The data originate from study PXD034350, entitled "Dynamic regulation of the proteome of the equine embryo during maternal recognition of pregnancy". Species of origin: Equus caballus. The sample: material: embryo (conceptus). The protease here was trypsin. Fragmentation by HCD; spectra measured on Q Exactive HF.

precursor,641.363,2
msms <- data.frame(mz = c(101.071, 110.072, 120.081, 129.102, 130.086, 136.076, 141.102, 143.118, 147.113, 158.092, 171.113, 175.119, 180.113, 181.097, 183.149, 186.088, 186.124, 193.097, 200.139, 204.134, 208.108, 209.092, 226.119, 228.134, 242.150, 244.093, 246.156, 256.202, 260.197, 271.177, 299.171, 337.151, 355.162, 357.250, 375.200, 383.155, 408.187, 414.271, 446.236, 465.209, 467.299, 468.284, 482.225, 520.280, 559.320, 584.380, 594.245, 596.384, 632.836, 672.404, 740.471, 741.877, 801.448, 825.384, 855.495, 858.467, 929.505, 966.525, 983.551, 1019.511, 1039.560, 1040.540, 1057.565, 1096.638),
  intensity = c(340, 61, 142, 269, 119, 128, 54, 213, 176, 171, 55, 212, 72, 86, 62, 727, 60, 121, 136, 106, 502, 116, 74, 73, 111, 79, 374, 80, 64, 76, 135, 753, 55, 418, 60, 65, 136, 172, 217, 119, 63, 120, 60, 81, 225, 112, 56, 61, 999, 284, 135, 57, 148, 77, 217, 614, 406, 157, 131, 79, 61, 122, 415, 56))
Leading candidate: [Carbamidomethyl]-AGIQDGVVQPLK (likely)
Observed mass: 1280.711 Da
Interpreted peaks:
a1	101.07
y1-H2O	129.10
y1-NH3	130.09
y1	147.11
a2	158.09
b2	186.09
y2	260.20
a3	271.18
b3	299.17
y3	357.25
y4-H2O	467.30
y4-NH3	468.28
y5	584.38
y7	740.47
y8	855.50
y9-NH3	966.53
y9	983.55
y10	1096.64